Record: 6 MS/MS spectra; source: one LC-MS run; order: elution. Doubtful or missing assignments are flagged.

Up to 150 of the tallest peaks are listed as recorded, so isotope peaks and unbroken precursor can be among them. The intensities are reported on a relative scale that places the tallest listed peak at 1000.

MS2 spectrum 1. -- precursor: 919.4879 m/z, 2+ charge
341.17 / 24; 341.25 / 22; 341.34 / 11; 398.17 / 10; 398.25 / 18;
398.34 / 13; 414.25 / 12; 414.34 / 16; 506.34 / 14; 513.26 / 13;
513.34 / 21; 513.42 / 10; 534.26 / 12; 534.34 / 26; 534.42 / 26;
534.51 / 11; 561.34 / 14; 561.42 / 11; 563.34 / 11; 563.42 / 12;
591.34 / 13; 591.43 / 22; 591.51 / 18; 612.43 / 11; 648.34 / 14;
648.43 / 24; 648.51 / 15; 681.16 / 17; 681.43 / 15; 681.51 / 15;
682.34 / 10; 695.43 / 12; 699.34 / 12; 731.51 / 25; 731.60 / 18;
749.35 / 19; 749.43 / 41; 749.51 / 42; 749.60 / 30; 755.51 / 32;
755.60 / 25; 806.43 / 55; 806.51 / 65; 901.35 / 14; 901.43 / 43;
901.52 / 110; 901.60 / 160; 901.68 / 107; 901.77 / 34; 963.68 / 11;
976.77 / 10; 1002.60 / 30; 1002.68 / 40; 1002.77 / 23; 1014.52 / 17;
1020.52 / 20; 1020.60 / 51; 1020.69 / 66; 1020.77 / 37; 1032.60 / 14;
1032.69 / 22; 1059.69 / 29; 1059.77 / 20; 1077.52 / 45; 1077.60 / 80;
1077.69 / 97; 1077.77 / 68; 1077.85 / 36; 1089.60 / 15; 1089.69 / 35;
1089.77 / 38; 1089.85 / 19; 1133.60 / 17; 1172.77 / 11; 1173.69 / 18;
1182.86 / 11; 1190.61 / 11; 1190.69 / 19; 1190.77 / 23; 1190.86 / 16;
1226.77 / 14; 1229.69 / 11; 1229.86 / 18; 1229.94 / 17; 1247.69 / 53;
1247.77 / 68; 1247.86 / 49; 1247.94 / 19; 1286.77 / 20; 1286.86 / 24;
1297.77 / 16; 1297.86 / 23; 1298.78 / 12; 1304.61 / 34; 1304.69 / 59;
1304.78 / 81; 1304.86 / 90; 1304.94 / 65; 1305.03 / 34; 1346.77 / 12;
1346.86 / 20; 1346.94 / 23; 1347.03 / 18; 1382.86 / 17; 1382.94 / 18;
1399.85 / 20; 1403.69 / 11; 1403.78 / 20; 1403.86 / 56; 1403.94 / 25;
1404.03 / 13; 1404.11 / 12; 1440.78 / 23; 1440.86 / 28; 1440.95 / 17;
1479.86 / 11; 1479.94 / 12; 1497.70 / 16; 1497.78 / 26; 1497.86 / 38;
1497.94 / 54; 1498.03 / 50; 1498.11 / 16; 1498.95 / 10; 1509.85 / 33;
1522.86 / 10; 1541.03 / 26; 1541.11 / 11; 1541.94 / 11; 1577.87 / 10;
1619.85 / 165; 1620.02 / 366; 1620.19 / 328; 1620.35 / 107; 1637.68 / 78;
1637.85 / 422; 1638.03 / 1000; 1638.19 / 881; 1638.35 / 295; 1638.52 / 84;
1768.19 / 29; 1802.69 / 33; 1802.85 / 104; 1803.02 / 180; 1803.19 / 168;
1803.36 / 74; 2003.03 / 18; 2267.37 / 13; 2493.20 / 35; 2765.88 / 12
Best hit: SLPHVNIGTIGH[Carbamidomethyl]VDHGK
Certainty: 25%
Could also be: SLPHVNIGTIGHVD[Carbamidomethyl]HGK (5%); SLPHVNIGTIGHVDH[Carbamidomethyl]GK (5%); something else (65%)
Neutral mass: 1836.961 Da
Peak identities, taking the likeliest candidate: 341.17 -> y3; 749.51 -> y6; 806.51 -> y7; 1020.69 -> y9; 1077.69 -> y10; 1190.77 -> y11; 1304.86 -> y12; 1403.86 -> y13; 1541.03 -> y14; 1638.03 -> y15; 534.42 -> b5; 648.43 -> b6; 1032.69 -> b10; 1089.77 -> b11; 1497.94 -> b14; 731.51 -> y6-H2O; 1002.68 -> y9-H2O; 1059.69 -> y10-H2O; 1286.86 -> y12-H2O; 1620.02 -> y15-H2O; 901.52 -> b9-H2O or y8-H2O

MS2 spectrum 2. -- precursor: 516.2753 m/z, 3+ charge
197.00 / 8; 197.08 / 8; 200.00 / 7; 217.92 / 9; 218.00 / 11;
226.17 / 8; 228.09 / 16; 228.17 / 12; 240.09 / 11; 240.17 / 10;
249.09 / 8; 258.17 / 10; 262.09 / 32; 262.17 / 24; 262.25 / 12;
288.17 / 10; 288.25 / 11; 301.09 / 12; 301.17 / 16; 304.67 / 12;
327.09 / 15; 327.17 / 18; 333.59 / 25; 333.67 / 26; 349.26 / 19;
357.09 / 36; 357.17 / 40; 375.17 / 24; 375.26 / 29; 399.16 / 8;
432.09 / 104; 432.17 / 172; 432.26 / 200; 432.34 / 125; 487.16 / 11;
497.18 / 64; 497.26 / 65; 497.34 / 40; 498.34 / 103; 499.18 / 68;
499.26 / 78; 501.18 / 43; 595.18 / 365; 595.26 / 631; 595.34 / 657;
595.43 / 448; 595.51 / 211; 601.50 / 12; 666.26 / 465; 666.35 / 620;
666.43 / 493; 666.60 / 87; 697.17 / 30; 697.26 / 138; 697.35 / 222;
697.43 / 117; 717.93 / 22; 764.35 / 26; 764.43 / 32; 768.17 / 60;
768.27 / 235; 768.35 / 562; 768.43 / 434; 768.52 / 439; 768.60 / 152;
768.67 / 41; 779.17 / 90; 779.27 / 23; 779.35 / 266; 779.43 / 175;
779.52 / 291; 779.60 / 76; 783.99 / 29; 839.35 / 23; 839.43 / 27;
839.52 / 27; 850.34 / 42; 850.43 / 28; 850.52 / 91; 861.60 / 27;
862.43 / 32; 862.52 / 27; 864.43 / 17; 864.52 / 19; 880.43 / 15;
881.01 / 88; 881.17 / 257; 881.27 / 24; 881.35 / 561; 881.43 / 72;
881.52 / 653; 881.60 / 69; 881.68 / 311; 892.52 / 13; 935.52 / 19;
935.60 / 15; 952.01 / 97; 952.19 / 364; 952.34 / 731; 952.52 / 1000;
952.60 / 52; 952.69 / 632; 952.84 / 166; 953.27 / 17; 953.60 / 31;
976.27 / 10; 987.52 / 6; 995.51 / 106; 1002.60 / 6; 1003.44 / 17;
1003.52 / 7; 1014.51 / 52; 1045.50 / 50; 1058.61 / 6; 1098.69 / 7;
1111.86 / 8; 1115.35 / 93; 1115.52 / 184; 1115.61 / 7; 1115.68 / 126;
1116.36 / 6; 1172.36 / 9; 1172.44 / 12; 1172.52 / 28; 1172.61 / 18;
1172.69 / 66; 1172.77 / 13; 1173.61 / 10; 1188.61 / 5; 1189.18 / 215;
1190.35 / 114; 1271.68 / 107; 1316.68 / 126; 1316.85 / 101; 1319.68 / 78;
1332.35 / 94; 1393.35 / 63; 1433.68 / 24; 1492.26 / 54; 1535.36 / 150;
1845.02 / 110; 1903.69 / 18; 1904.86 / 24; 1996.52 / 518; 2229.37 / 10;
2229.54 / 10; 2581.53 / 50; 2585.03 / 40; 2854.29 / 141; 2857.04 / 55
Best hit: INEPTAAALAYGLDK
Certainty: 85%
Could also be: INEPTAAALAYGIDK (10%)
Calculated mass: 1545.8039 Da; Mass error: +0.1 ppm; Neutral mass: 1545.804 Da; Stretches of unproven order: P4-T5, D14-K15
Peak identities, taking the likeliest candidate: 262.09 -> y2; 375.26 -> y3; 432.26 -> y4; 595.34 -> y5; 666.35 -> y6; 333.67 -> y6++; 779.52 -> y7; 850.52 -> y8; 497.26 -> y10++; 1319.68 -> y13; 1433.68 -> y14; 357.09 -> b3; 697.35 -> b7; 768.35 -> b8; 881.52 -> b9; 952.52 -> b10; 1115.52 -> b11; 1172.69 -> b12

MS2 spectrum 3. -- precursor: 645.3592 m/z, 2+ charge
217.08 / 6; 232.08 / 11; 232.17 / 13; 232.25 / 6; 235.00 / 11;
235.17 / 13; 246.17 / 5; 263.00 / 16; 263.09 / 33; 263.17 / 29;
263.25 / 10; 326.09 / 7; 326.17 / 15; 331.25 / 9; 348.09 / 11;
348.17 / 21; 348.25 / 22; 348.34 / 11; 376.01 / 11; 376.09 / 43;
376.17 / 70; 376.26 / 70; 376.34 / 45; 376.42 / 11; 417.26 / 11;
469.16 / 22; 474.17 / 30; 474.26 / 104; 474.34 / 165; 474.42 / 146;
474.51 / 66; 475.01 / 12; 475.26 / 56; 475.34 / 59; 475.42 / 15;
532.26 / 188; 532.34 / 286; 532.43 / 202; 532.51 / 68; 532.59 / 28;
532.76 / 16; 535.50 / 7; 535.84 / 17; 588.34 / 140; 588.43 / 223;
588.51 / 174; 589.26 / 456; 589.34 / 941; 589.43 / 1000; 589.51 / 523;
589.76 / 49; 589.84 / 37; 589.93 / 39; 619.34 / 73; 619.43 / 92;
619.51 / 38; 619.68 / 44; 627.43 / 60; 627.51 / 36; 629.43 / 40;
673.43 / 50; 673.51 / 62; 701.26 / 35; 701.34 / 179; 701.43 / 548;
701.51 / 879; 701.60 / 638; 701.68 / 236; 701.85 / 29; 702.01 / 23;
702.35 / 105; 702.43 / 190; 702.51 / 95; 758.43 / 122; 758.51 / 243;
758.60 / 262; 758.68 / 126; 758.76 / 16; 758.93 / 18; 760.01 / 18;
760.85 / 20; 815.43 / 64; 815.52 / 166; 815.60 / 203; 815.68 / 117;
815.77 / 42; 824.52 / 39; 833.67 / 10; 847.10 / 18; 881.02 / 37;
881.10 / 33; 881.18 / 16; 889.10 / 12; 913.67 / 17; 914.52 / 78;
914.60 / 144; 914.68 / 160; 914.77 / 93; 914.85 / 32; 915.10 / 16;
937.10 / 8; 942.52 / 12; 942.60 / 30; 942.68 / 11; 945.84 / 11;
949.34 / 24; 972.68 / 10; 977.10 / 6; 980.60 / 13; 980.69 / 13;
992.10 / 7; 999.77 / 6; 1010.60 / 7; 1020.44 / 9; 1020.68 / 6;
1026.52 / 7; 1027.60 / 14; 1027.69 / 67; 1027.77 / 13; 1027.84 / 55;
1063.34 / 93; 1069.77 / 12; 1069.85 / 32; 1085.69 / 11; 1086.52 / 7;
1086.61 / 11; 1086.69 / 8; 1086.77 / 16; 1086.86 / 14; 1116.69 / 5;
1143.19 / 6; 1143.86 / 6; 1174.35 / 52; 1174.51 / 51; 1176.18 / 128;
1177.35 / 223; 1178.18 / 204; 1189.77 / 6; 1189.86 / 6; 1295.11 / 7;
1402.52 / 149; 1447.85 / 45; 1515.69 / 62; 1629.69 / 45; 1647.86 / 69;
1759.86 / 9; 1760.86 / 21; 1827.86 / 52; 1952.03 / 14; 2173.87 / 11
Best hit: DFIVILGPSGSGK
Certainty: 90%
Calculated mass: 1288.7027 Da; Mass error: +0.9 ppm; Neutral mass: 1288.704 Da; Stretches of unproven order: D1-F2, P8-S9, G10-K13
Peak identities: 532.34 -> y6; 589.43 -> y7; 702.43 -> y8; 815.60 -> y9; 914.68 -> y10; 1027.69 -> y11; 263.09 -> b2; 376.17 -> b3; 588.43 -> b5; 701.51 -> b6; 758.60 -> b7; 942.60 -> b9; 673.51 -> a6

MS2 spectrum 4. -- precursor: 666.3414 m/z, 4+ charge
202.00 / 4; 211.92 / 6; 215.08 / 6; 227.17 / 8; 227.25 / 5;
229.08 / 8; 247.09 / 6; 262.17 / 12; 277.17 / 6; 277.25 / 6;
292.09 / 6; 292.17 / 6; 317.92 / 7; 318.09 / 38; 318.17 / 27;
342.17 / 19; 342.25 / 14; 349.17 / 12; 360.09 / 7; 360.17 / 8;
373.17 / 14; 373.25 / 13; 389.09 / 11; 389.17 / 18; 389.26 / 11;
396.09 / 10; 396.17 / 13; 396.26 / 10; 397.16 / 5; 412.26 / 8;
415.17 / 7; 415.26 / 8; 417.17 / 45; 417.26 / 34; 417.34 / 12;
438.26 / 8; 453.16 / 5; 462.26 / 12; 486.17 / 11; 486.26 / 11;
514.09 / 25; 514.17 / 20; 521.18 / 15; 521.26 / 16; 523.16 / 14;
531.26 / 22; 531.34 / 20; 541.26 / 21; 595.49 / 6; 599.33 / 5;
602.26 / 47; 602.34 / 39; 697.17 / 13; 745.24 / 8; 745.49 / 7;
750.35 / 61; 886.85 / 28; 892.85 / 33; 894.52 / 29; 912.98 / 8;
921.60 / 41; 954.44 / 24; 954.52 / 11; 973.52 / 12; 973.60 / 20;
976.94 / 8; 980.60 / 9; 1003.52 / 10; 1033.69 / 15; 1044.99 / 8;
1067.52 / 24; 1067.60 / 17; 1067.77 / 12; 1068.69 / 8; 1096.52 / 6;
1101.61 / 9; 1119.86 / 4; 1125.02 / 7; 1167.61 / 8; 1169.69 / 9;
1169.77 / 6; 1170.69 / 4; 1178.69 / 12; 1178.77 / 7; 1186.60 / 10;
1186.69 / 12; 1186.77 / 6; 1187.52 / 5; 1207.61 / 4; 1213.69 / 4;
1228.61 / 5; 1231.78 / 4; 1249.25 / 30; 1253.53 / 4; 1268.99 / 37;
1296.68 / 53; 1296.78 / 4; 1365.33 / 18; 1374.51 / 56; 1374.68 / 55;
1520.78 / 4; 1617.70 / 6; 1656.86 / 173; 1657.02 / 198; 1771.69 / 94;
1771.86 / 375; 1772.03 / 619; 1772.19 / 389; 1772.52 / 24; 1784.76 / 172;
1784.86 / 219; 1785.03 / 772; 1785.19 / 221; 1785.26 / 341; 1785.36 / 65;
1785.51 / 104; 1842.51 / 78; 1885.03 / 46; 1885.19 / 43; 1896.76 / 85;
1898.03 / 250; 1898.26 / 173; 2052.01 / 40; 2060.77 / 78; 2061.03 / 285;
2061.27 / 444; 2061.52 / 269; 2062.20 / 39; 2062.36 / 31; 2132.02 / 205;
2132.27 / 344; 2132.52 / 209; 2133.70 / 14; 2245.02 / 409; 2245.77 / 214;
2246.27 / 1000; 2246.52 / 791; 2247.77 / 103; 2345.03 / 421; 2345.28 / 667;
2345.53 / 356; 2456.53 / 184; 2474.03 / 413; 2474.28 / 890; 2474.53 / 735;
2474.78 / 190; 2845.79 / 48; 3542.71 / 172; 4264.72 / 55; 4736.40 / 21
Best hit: GMEVNAYIPGEGHNLQEHSVVLIR
Certainty: 65%
Could also be: something else (35%)
Neutral mass: 2661.336 Da
Peak identities: 541.26 -> y9++; 1785.03 -> y16; 892.85 -> y16++; 1898.03 -> y17; 2061.27 -> y18; 2132.27 -> y19; 2246.27 -> y20; 2345.28 -> y21; 2474.28 -> y22; 318.09 -> b3; 417.17 -> b4; 531.26 -> b5; 602.26 -> b6; 2456.53 -> y22-H2O; 514.09 -> b5-NH3

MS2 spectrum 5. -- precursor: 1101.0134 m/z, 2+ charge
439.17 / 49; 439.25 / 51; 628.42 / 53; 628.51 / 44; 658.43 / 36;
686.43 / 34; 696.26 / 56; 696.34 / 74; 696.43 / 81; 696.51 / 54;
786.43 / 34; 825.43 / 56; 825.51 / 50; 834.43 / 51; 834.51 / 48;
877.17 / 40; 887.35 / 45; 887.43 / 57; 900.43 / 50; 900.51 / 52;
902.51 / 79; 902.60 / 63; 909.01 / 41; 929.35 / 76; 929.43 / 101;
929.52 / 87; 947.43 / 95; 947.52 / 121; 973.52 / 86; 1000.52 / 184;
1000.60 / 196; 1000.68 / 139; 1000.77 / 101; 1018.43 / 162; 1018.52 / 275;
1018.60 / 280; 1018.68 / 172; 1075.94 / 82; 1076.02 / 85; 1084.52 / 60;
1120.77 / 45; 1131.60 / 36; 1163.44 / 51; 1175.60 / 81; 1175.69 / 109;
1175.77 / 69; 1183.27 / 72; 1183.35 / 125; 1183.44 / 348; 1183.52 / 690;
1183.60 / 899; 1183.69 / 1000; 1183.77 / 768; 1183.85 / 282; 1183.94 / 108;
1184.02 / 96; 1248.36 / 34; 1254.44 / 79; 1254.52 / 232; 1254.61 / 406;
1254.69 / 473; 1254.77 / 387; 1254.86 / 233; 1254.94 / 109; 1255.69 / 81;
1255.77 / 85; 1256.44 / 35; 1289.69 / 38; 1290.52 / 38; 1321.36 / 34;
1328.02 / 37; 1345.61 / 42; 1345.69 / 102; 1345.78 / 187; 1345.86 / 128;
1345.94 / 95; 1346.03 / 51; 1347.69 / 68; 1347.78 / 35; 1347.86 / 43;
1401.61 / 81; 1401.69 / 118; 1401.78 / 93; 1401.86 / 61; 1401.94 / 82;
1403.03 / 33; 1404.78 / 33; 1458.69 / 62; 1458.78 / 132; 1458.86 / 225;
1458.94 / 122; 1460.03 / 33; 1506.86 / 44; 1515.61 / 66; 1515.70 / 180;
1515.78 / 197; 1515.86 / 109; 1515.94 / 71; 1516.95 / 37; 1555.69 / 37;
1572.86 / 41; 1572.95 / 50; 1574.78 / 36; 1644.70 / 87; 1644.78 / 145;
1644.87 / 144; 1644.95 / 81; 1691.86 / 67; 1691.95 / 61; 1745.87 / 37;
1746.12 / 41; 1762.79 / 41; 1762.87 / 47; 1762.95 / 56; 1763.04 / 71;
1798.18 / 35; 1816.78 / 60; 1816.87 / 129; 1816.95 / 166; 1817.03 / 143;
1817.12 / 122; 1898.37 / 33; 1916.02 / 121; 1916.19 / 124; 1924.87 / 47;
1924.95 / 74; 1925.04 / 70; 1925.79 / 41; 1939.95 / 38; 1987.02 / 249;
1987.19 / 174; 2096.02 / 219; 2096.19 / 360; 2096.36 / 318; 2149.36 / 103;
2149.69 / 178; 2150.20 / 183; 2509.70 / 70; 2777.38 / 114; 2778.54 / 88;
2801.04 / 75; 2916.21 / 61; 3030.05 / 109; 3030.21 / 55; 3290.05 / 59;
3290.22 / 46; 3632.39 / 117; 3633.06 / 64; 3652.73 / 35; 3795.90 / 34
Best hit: ITAVGDEGGFAPNFEWAYEK
Certainty: 90%
Calculated mass: 2200.0113 Da; Mass error: +0.4 ppm; Protein: Enolase (eno, Q6MTZ2); Neutral mass: 2200.012 Da; Stretches of unproven order: I1-T2, G5-D6, P12-F14, Y18-K20
Peak identities: 439.25 -> y3; 696.43 -> y5; 825.43 -> y6; 1183.69 -> y9; 1254.69 -> y10; 1401.69 -> y11; 1458.86 -> y12; 1515.78 -> y13; 1644.78 -> y14; 1816.95 -> y16; 909.01 -> y16++; 1916.19 -> y17; 1987.02 -> y18; 686.43 -> b7; 947.52 -> b10; 1018.60 -> b11; 1691.86 -> b16; 1763.04 -> b17; 929.43 -> b10-H2O; 1000.60 -> b11-H2O; 1745.87 -> b17-NH3; 658.43 -> a7

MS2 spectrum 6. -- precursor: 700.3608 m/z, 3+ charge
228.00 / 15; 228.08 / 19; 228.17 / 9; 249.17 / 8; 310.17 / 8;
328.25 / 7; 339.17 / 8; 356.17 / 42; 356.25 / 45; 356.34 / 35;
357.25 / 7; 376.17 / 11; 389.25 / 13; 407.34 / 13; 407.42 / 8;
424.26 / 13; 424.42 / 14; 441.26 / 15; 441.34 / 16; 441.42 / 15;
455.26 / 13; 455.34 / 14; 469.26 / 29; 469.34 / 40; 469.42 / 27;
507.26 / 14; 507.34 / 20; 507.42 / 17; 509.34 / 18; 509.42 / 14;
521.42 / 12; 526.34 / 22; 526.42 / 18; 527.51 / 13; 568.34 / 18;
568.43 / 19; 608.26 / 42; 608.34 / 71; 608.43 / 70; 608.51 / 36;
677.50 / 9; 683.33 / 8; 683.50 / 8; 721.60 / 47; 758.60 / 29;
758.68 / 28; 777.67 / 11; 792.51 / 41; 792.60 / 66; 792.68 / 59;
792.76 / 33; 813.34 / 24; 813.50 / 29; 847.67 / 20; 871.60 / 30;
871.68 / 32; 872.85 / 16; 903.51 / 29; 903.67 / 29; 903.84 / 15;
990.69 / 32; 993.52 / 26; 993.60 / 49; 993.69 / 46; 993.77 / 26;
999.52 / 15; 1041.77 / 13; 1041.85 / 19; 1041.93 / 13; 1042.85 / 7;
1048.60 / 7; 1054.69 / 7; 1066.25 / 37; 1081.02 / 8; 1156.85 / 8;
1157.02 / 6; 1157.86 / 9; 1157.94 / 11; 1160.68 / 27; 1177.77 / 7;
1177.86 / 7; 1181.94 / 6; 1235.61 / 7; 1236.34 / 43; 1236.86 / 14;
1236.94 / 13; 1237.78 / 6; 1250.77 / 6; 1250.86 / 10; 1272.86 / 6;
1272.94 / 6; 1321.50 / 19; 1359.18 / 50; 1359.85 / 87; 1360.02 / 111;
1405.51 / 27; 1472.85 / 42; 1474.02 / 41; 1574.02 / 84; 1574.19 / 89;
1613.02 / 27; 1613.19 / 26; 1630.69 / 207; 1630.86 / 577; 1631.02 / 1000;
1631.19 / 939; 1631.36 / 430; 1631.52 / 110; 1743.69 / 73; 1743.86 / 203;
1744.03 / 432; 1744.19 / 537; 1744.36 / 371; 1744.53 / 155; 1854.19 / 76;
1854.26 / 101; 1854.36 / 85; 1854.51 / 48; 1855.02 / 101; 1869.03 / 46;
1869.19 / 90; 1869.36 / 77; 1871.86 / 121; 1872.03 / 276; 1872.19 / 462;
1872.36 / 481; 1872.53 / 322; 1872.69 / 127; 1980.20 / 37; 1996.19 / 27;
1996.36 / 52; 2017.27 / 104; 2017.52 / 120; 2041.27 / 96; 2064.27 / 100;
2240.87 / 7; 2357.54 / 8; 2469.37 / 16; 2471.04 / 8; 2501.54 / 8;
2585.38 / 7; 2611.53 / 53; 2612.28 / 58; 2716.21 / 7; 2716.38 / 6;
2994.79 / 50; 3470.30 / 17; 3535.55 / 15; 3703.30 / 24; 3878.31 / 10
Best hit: LNQIGTLSETVEAITMTQK, carrying a sodium ion in place of a proton (+21.982 Da) at an undetermined site
Certainty: 40%
Could also be: something else (60%)
Neutral mass: 2098.061 Da
Peak identities: 608.34 -> y5; 721.60 -> y6; 792.60 -> y7; 1272.86 -> y11; 1360.02 -> y12; 1472.85 -> y13; 1574.19 -> y14; 1631.02 -> y15; 1744.19 -> y16; 1872.36 -> y17; 993.60 -> y18++; 356.25 -> b3; 469.34 -> b4; 526.34 -> b5; 1156.85 -> b11; 1613.02 -> y15-H2O; 1854.26 -> y17-H2O

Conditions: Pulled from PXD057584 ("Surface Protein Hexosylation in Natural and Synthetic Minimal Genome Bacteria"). The study's record names Mycoplasmoides genitalium G37 and Mycoplasma mycoides subsp. capri str. GM12. Sample conditions: strain: JCVI-Syn3A; material: membrane-enriched cell fraction; genotype: synthetic minimal genome; medium: SP4 medium with 3 mg/mL maltose; time: stationary phase; extract: trypsin/Lys-C digest, C18 cleanup. The peptides come from proteins digested with trypsin. Instrument: LTQ Orbitrap Velos Pro. MS2 resolution: low (0.5 m/z tolerance).